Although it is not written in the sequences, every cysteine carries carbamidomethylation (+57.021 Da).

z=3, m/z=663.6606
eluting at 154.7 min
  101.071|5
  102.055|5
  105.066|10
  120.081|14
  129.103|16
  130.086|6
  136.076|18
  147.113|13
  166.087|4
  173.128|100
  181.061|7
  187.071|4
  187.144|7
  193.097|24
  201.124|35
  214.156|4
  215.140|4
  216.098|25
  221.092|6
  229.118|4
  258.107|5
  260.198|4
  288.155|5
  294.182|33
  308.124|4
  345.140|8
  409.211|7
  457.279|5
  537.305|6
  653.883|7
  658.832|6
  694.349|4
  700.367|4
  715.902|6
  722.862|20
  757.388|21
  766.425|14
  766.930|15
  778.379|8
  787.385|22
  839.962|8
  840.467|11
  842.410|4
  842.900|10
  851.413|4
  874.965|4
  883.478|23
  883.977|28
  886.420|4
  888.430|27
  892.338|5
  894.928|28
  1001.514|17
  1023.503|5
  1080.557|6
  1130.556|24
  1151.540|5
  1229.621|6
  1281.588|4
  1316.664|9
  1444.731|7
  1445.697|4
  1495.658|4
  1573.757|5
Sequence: SLSQEGASVEIMGYKDFK
ID confidence: near certain
Modified residues: none | Molecular formula: C87H137N21O30S | Error: +1.9 ppm | Explained intensity: 74% | Bond coverage: 16 of 17 | Source protein: DNA dC->dU-editing enzyme APOBEC-3F (APOBEC3F, Q8IUX4) | Protein's organism: Homo sapiens | Observed mass: 1987.960 Da
Ions assigned:
173.128  a2
201.124  b2
294.182  y2
894.928  y16++
888.430  y7
216.098  SQ internal
193.097  GY-CO internal
1130.556  y9
787.385  y14++
757.388  y6
722.862  y13++
136.076  immonium Y
1001.514  y8
129.103  y1-H2O
120.081  immonium F
147.113  y1
842.900  y15-NH3++
1316.664  y11
778.379  y14-H2O++
345.140  SQE internal
409.211  y3
221.092  GY internal
537.305  y4
130.086  y1-NH3
658.832  y11++
1229.621  y10
258.107  QE internal
101.071  immonium Q
1573.757  y14
288.155  b3
102.055  immonium E
187.071  EG internal
842.410  y15-H2O++
851.413  y15++
229.118  VE internal
694.349  y12++
886.420  y16-NH3++
700.367  y5

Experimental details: Organism: Homo sapiens. The sample: strain: HCC1143; material: cells; extract: HLA class I bound peptides (immunoprecipitation); method: Q Exactive. Fragmentation method: HCD.